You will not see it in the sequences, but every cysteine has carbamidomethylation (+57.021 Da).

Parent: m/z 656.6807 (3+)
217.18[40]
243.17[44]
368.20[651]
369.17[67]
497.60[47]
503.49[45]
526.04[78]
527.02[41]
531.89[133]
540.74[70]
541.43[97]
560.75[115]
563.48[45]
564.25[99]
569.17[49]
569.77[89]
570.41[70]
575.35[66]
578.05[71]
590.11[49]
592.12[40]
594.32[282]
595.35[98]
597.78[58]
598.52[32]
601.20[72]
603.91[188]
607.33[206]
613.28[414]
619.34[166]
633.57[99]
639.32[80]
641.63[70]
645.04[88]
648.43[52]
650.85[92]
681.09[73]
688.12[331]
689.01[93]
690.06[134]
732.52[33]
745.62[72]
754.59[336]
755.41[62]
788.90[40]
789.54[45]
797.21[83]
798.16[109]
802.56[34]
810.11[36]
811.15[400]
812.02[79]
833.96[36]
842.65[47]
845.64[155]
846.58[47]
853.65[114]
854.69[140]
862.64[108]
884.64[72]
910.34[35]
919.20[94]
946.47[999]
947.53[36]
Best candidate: AGRHGDSVRNSKIEISEL
How sure: secure, 99%
Error: +0.9 ppm; Share of listed intensity explained: 37%; Bonds covered: 9 of 17; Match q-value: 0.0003; Source protein: Keratin, type II cytoskeletal 1 (KRT1, P04264); Position in protein: 384-401; Measured neutral mass: 1967.020 Da; Specificity: one end was not made by the enzyme; Order not shown by the fragments: A1-R3, H4-D6, S7-S11
Interpreted peaks: 688.12 is y12++; 842.65 is y15++; 594.32 is b6; 569.77 is b11++; 633.57 is b12++; 690.06 is b13++; 754.59 is b14++; 811.15 is b15++; 854.69 is b16++; 919.20 is b17++; 613.28 is b17+++; 243.17 is y2-H2O; 845.64 is b16-H2O++; 560.75 is b11-NH3++ or b11-H2O++; 650.85 is prec-H2O+++; 595.35 is b6 M+1

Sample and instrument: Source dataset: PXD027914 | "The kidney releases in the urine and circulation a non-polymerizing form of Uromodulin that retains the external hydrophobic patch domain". The sample was prepared from Homo sapiens. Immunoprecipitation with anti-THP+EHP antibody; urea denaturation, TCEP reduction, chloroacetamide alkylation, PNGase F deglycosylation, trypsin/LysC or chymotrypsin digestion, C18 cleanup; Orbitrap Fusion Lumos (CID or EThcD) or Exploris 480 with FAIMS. Sample details: method: Orbitrap Fusion Lumos, chymotrypsin digest, CID. The proteins had been digested by chymotrypsin. Acquired with CID fragmentation. Expect fragment mass errors of up to 0.5 m/z.